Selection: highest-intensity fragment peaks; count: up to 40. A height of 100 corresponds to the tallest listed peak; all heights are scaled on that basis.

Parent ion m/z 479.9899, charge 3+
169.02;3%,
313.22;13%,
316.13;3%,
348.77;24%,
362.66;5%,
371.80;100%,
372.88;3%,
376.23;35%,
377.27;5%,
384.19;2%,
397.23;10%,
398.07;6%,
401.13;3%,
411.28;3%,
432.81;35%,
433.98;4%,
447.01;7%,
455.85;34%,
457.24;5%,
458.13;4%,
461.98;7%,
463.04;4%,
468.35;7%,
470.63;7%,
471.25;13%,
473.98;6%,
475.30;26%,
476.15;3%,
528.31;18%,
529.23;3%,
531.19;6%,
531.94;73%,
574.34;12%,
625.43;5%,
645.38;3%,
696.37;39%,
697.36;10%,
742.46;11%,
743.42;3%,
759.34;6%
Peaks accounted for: 376.23 y1, 475.30 y2, 574.34 y3, 645.38 y4, 742.46 y5, 371.80 y5++, 455.85 y7++, 528.31 b3, 625.43 b4, 313.22 b4++, 696.37 b5, 348.77 b5++, 397.23 b6++, 432.81 b7++, 531.94 b9++, 377.27 y1 13C, 476.15 y2 13C, 529.23 b3 13C, 697.36 b5 13C, 743.42 y5 13C
Ranking: {"K(+229.16)VAPAPAVVK(+229.16)": "high, 90%", "(+229.16)-KVAPAPAVVK(+229.16)": "very low, 5%"}
The peaks do not settle the modification site.
Formula: C62[13C]8H122N14[15N]2O15
Explained intensity: 81%
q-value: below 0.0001
Protein's organism: Homo sapiens
Residues whose order the peaks leave open: K1-A3

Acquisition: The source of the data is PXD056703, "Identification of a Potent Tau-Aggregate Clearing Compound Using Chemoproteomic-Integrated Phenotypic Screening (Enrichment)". organism=Homo sapiens. The sample: strain: SH-SY5Y; material: cell lysate; extract: streptavidin enrichment of probe-labelled proteins. Digestion of the proteins employed trypsin. Instrument and fragmentation method: Orbitrap Fusion Lumos, CID. The fragment scans are low resolution (about ±0.5 m/z).